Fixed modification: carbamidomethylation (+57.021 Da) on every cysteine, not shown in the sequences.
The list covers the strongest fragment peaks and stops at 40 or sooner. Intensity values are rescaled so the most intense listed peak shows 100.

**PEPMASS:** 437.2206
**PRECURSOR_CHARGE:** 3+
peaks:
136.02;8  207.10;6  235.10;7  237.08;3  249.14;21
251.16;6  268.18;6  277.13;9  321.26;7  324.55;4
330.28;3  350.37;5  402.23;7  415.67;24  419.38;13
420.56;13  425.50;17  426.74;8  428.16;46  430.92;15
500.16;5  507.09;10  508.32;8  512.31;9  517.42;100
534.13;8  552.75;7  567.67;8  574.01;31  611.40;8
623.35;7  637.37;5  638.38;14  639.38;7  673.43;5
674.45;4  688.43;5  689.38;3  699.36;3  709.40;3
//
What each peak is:
mz,ion
249.14,a2
251.16,y2-NH3
268.18,y2
277.13,b2
350.37,b6^2
420.56,y7^2
512.31,y4
517.42,y9^2
574.01,y10^2
611.40,y5
699.36,b6
Likeliest peptide: YLGHVEVDESR[Label:13C(6)] - 0.99
Modified residues: a heavy SILAC label on R11
Theoretical neutral mass: 1308.6406 Da
Mass error: -0.4 ppm
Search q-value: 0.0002
Protein match: Protein numb homolog (NUMB, P49757)
Residues: 43-53
Organism: Homo sapiens
Neutral mass: 1308.640 Da
Residues whose order the peaks leave open: G3-H4, V5-E6, D8-E9, S10-R11

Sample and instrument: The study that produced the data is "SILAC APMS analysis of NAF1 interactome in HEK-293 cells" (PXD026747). The material is from Homo sapiens. Affinity purification of GFP-tagged H/ACA RNP proteins (NAF1, NHP2, GAR1) from inducible HEK293 cells with SILAC labelling against control cells without the tagged protein. The aim is to map the interactome and the assembly intermediates of box H/ACA RNPs. Proteins were subjected to digestion with trypsin. Measured on LTQ Orbitrap Elite. Fragment masses are of low resolution, good to about 0.5 m/z.